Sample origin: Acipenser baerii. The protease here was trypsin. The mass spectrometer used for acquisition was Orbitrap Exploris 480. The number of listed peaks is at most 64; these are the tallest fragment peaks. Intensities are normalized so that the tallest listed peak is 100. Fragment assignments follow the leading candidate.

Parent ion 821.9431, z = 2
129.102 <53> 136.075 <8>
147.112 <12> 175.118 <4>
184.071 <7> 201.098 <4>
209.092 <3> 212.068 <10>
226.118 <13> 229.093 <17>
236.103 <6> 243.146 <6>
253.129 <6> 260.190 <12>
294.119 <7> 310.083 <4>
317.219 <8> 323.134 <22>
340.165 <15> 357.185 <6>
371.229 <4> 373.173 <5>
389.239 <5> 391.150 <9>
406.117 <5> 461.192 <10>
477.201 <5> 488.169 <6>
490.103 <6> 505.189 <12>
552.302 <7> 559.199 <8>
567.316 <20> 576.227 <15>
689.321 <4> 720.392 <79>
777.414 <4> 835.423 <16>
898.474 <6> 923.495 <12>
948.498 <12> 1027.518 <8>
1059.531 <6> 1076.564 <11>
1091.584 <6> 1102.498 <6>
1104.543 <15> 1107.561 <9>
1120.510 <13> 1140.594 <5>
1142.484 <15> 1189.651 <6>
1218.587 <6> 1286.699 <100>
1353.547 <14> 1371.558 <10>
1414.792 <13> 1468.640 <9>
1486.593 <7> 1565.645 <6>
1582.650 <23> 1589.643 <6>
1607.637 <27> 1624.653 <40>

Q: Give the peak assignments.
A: {"y1": 147.112, "y3": 389.239, "y4": 552.302, "y6": 720.392, "y7": 835.423, "y8": 948.498, "y9": 1076.564, "y10": 1189.651, "y11": 1286.699, "y12": 1414.792, "b2": 229.093, "b3": 357.185, "b8": 923.495, "b10": 1091.584, "y1-H2O": 129.102, "y3-H2O": 371.229, "y9-NH3": 1059.531, "b2-NH3": 212.068, "b3-NH3": 340.165, "a2": 201.098, "internal NK": 243.146, "internal PIQID": 567.316, "immonium Y": 136.075}

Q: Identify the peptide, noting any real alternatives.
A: NNKPIQIDPAYELK (0.99)

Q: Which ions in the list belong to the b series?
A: b2, b3, b8 and b10.

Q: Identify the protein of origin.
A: Zona pellucida sperm-binding protein 2 (EOD39_10528, A0A662YVN6, Acipenser ruthenus), residues 181 to 194; number of other genes with the same peptide: 1.

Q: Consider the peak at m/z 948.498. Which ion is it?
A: The ion y8 accounts for m/z 948.498: the last 8 residues (IDPAYELK), charge 1+.